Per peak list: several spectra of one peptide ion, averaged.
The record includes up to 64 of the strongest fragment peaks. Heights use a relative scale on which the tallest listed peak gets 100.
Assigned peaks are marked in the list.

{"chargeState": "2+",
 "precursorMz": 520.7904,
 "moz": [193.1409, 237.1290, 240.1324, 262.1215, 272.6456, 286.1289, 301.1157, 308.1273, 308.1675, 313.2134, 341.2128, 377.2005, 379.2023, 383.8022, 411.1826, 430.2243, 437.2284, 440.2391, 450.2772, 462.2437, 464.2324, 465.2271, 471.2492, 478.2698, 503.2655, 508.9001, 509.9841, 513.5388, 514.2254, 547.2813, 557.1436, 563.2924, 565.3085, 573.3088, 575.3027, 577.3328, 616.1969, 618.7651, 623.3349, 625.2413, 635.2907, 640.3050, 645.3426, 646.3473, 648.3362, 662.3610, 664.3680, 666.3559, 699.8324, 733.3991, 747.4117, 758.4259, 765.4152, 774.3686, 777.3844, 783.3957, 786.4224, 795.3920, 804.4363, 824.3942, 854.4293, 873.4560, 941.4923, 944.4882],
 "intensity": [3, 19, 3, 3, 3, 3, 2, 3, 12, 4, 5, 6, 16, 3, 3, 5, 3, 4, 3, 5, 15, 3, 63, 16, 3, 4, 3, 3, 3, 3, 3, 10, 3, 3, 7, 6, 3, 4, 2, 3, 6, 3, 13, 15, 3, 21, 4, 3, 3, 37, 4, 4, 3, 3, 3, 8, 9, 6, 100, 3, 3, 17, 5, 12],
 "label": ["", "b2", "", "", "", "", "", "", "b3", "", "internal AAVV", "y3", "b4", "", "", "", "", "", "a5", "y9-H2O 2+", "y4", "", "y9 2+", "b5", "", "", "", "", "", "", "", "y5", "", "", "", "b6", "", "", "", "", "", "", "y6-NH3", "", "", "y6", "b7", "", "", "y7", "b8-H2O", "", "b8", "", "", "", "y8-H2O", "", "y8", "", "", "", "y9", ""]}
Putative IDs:
  VHAAVVSTEK, confident, 99%
Modified residues: none | Chemical formula: C45H77N13O15 | Matched intensity: 67% | Bonds covered: 8 of 9

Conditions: This one is from Zea mays. MS2 fragmentation method: CID.